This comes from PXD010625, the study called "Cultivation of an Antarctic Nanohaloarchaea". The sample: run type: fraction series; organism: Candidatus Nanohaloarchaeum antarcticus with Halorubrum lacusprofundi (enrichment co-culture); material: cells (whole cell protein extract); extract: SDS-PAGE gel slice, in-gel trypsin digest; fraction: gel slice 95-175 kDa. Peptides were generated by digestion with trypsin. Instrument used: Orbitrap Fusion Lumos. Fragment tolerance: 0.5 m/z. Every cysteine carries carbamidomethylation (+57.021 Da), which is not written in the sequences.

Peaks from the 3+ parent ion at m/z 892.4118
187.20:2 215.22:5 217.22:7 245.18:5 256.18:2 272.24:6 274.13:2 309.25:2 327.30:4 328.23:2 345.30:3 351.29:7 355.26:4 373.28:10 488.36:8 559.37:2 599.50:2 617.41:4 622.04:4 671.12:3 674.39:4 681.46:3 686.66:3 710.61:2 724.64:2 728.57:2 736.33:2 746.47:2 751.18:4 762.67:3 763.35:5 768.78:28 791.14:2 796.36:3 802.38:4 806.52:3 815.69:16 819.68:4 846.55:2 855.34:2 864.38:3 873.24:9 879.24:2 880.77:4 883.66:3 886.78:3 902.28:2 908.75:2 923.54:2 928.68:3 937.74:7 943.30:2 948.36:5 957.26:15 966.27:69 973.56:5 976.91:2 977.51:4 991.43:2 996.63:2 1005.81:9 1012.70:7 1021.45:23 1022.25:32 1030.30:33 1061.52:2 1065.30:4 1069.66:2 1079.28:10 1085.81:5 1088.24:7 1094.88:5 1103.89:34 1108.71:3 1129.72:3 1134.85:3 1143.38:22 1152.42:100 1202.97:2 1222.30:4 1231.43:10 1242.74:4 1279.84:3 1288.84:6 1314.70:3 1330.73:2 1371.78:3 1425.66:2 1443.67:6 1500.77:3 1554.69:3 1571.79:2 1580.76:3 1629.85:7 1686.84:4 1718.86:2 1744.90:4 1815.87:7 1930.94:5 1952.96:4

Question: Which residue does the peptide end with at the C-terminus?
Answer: Lysine, i.e. K.

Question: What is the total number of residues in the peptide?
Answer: Length: 24 residues.

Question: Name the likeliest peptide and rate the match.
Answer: VDGTPFQGEDEEELRGGLEEHGFK
Estimated confidence: confident, 99%

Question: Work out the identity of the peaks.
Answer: y3 at 351.29 | y4 at 488.36 | y9 at 973.56 | y10 at 1129.72 | y11 at 1242.74 | y11++ at 622.04 | y12 at 1371.78 | y12++ at 686.66 | y13 at 1500.77 | y13++ at 751.18 | y14 at 1629.85 | y14++ at 815.69 | y15 at 1744.90 | y15++ at 873.24 | y16++ at 937.74 | y17 at 1930.94 | y17++ at 966.27 | y19++ at 1103.89 | y20++ at 1152.42 | y20+++ at 768.78 | y21++ at 1202.97 | y22++ at 1231.43 | y23++ at 1288.84 | b2 at 215.22 | b3 at 272.24 | b4 at 373.28 | y20-H2O++ at 1143.38 | b4-H2O at 355.26 | a4 at 345.30 | y18++ or b19++ at 1030.30

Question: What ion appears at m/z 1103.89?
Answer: That peak, m/z 1103.89, is y19++: the last 19 residues (FQGEDEEELRGGLEEHGFK), charge 2+.

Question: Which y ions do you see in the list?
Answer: y3, y4, y9, y10, y11, y12, y13, y14, y15, y16, y17, y19, y20, y21, y22 and y23.

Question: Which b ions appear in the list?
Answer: b2, b3 and b4.

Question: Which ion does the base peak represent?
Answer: It is y20++ at m/z 1152.42: the last 20 residues (PFQGEDEEELRGGLEEHGFK), charge 2+.